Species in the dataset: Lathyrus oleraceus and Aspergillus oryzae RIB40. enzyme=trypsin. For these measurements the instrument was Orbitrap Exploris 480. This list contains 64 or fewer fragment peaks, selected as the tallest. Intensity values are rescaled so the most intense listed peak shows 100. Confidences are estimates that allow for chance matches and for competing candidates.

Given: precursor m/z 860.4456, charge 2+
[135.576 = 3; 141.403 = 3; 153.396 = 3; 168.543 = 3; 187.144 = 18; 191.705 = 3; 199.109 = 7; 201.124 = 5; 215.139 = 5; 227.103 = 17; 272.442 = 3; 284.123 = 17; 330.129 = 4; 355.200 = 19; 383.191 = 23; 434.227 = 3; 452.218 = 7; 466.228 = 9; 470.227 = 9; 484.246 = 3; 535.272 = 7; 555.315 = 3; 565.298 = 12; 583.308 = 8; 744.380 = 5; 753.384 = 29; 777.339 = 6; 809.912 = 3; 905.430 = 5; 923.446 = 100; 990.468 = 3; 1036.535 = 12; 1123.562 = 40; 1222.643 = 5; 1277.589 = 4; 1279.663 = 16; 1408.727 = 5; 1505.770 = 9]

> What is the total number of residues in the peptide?
A total of 17 residues.

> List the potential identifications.
1. TLPEGVSIPGAYTATDK (prob. 99%)

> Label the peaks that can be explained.
187.144 -> a2 | 199.109 -> internal PE-28 | 201.124 -> internal SI | 215.139 -> b2 | 227.103 -> internal PE | 284.123 -> internal PEG | 355.200 -> internal SIPG | 383.191 -> internal PEGV | 434.227 -> y4 | 470.227 -> internal PEGVS | 535.272 -> y5 | 583.308 -> internal PEGVSI | 744.380 -> y15-18^2 | 753.384 -> y15^2 | 809.912 -> y16^2 | 905.430 -> y9-18 | 923.446 -> y9 | 1036.535 -> y10 | 1123.562 -> y11 | 1222.643 -> y12 | 1279.663 -> y13 | 1505.770 -> y15

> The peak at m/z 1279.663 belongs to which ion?
m/z 1279.663 is identified as y13, representing the last 13 residues (GVSIPGAYTATDK), charge 1+.